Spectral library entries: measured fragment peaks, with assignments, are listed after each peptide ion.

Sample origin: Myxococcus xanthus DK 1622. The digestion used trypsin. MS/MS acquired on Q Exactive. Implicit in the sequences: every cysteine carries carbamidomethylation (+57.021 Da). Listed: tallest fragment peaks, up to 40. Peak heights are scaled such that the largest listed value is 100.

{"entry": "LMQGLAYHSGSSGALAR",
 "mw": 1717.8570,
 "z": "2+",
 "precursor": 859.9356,
 "peaks": {"1474.739": [21, "y15"], "1346.678": [38, "y14"], "1289.654": [10, "y13"], "1176.574": [77, "y12"], "1105.539": [85, "y11"], "1085.505": 10, "942.478": [100, "y10"], "914.464": 17, "850.932": [20, "prec-H2O++"], "805.417": [83, "y9"], "803.394": [26, "y16++"], "737.874": [22, "y15++"], "729.361": [44, "y15-NH3++"], "728.865": [22, "y15-H2O++"], "727.399": 12, "718.385": [36, "y8"], "673.841": [18, "y14++"], "661.362": [9, "y7"], "614.320": 22, "574.331": [9, "y6"], "553.269": [9, "y11++"], "543.297": [11, "b5"], "534.305": 39, "515.303": [26, "a5"], "498.285": 10, "471.742": [15, "y10++"], "466.266": 10, "430.210": [26, "b4"], "402.219": [10, "a4"], "373.191": [11, "b3"], "353.182": 10, "345.122": 10, "299.172": [18, "internal QGL"], "260.106": [10, "internal MQ"], "245.132": [11, "b2"], "226.119": 12, "217.138": [28, "a2"], "186.087": [11, "internal QG"], "175.119": [39, "y1"], "169.134": 19}}
Match confidence: 99%

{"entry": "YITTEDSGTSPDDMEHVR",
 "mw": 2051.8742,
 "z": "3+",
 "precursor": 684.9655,
 "peaks": {"1243.538": [15, "y11"], "1085.466": [26, "y9"], "1069.457": 16, "998.434": [55, "y8"], "901.390": [7, "y7"], "899.354": 23, "898.360": 8, "828.314": 7, "786.353": [9, "y6"], "671.332": [18, "y5"], "543.235": [6, "y9++"], "540.288": [6, "y4"], "499.721": [15, "y8++"], "411.246": [20, "y3"], "366.147": 5, "346.124": [6, "internal TED"], "314.133": 5, "277.155": [25, "b2"], "274.187": [6, "y2"], "249.160": [100, "a2"], "245.075": [5, "internal ED"], "228.098": 6, "227.593": 5, "203.103": [9, "internal TT"], "201.088": 15, "185.093": [16, "internal SP"], "175.119": [14, "y1"], "175.107": [7, "internal TT-CO"], "157.098": [4, "internal SP-CO"]}}
Match confidence: 99%

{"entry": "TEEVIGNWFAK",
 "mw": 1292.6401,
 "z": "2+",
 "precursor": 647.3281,
 "peaks": {"1063.556": [25, "y9"], "1045.542": [5, "y9-H2O"], "934.516": [19, "y8"], "835.446": [47, "y7"], "818.425": [5, "y7-NH3"], "723.376": 12, "722.362": [51, "y6"], "665.341": [6, "y5"], "559.230": 4, "551.299": [9, "y4"], "459.208": [15, "b4"], "431.214": [7, "a4"], "365.218": [17, "y3"], "360.140": [66, "b3"], "358.153": [13, "internal GNW"], "342.129": [7, "b3-H2O"], "285.157": [5, "internal IGN"], "259.093": [7, "internal EE"], "231.098": [100, "b2"], "229.119": [7, "internal EV"], "218.150": [13, "y2"], "213.087": [9, "b2-H2O"], "203.103": [91, "a2"], "201.123": [13, "y2-NH3"], "185.092": 12, "183.113": 9, "175.119": 5, "170.045": 4, "168.065": 15, "159.092": [12, "imm(W)"], "159.077": 4, "147.113": [11, "y1"], "140.071": 12, "136.076": 6, "130.087": [6, "y1-NH3"], "129.102": [11, "y1-H2O"], "120.081": [12, "imm(F)"], "110.072": 5, "102.055": [9, "imm(E)"], "101.071": 6}}
Match confidence: 99%

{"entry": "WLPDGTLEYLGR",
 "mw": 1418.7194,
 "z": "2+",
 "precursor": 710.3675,
 "peaks": {"1122.554": 3, "1120.564": [100, "y10"], "1102.550": [4, "y10-H2O"], "1023.511": [28, "y9"], "908.484": [43, "y8"], "851.455": [7, "y7"], "750.414": [19, "y6"], "637.331": [18, "y5"], "627.332": 3, "560.786": [43, "y10++"], "551.780": [12, "y10-H2O++"], "508.288": [18, "y4"], "371.156": [7, "internal PDGT"], "353.145": 7, "345.224": [6, "y3"], "325.152": 4, "300.171": [13, "b2"], "283.144": 10, "272.176": [92, "a2"], "270.108": [12, "internal PDG"], "255.149": 49, "232.141": [8, "y2"], "227.155": 9, "213.087": [21, "internal PD"], "201.123": 4, "200.143": 21, "187.087": 10, "185.092": [13, "internal PD-CO"], "175.119": [11, "y1"], "173.129": 3, "170.061": 4, "159.092": [17, "imm(W)"], "144.081": 3, "143.118": 3, "136.076": [10, "imm(Y)"], "132.081": 3, "130.065": 18, "129.102": 9, "120.081": 11, "110.072": 7}}
Match confidence: 99%

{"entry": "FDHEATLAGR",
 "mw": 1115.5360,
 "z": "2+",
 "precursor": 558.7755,
 "peaks": {"854.449": [12, "y8"], "717.389": [81, "y7"], "699.376": [7, "y7-H2O"], "588.346": [84, "y6"], "549.770": [19, "prec-H2O++"], "540.762": 5, "529.206": [10, "b4"], "519.263": 9, "517.310": [25, "y5"], "501.208": [5, "a4"], "485.243": [14, "y9++"], "476.238": [8, "y9-H2O++"], "427.727": [88, "y8++"], "416.262": [10, "y4"], "409.717": 6, "400.161": [32, "b3"], "382.150": [20, "b3-H2O"], "303.177": [11, "y3"], "286.150": [6, "y3-NH3"], "267.109": [23, "internal HE"], "253.093": [18, "internal DH"], "249.098": [7, "internal HE-H2O"], "246.181": 4, "239.114": [12, "internal HE-CO"], "236.067": 5, "235.108": [6, "a2"], "232.141": [7, "y2"], "225.098": [8, "internal DH-CO"], "215.113": [6, "y2-NH3"], "175.119": [13, "y1"], "158.093": [9, "y1-NH3"], "156.077": 11, "147.112": 4, "138.066": 7, "129.102": 6, "120.081": [20, "imm(F)"], "112.087": [6, "imm(R-NH3)"], "110.072": [100, "imm(H)"], "86.097": [15, "imm(L/I)"], "84.045": [4, "imm(E-H2O)"]}}
Match confidence: 99%

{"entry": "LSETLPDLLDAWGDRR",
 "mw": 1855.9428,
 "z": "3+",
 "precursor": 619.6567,
 "peaks": {"1070.668": 11, "1069.668": 10, "937.428": 20, "872.436": [32, "y15++"], "828.917": [16, "y14++"], "764.402": [16, "y13++"], "760.385": [9, "y6"], "716.447": 9, "713.873": [12, "y12++"], "673.422": 17, "657.333": [45, "y11++"], "551.293": [24, "y9++"], "535.837": 9, "497.309": 11, "413.203": [10, "b4-H2O"], "380.695": [9, "y6++"], "331.219": [20, "y2"], "326.172": [10, "internal LPD"], "318.130": [10, "internal SET"], "300.119": [10, "internal SET-H2O"], "285.156": 11, "274.104": 13, "263.139": 100, "245.132": 30, "228.134": 11, "219.149": 16, "217.137": 14, "215.139": 11, "213.160": 12, "213.087": 15, "212.103": 23, "201.124": [22, "b2"], "185.165": 20, "183.113": [15, "b2-H2O"], "175.119": [33, "y1"], "173.128": [18, "a2"], "159.092": [9, "imm(W)"], "136.076": 17, "133.086": 12, "129.102": 26}}
Match confidence: 99%